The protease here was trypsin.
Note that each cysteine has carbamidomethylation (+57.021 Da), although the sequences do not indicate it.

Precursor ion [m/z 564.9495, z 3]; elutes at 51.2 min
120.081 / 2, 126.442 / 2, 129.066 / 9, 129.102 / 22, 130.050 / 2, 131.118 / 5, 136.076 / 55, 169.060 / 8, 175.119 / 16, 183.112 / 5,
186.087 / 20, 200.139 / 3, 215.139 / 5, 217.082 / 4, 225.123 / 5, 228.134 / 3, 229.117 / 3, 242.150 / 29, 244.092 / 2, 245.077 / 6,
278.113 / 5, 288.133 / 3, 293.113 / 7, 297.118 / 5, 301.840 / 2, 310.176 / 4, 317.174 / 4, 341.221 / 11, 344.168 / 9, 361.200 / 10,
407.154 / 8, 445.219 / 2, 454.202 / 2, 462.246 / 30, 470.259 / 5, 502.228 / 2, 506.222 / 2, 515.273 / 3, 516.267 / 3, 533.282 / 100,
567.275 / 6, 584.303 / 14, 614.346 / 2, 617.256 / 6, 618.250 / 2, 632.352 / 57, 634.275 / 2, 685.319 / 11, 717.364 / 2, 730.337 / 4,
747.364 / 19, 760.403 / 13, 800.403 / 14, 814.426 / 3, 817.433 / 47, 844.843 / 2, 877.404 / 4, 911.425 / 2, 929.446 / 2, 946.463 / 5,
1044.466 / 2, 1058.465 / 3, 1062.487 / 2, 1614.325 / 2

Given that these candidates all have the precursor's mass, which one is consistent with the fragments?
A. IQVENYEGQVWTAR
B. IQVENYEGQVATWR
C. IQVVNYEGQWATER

B

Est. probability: 0.99
Peaks accounted for: 175.119 (y(1) +R); 361.200 (y(2) +W); 462.246 (y(3) +T); 533.282 (y(4) +A); 632.352 (y(5) +V); 760.403 (y(6) +Q); 817.433 (y(7) +G); 946.463 (y(8) +E); 242.150 (b(2) +IQ); 341.221 (b(3) +V); 470.259 (b(4) +E); 584.303 (b(5) +N); 747.364 (b(6) +Y); 344.168 (y(2)-NH3); 445.219 (y(3)-NH3); 515.273 (y(4)-H2O); 614.346 (y(5)-H2O); 800.403 (y(7)-NH3); 929.446 (y(8)-NH3); 225.123 (b(2)-NH3); 567.275 (b(5)-NH3); 730.337 (b(6)-NH3); 1044.466 (b(9)-NH3); 186.087 (int(GQ)); 200.139 (int(QV-CO)); 228.134 (int(QV)); 229.117 (int(VE)); 244.092 (int(EN)); 278.113 (int(NY)); 288.133 (int(TW)); 293.113 (int(YE)); 407.154 (int(ENY)); 506.222 (int(VENY)); 136.076 (immonium Y)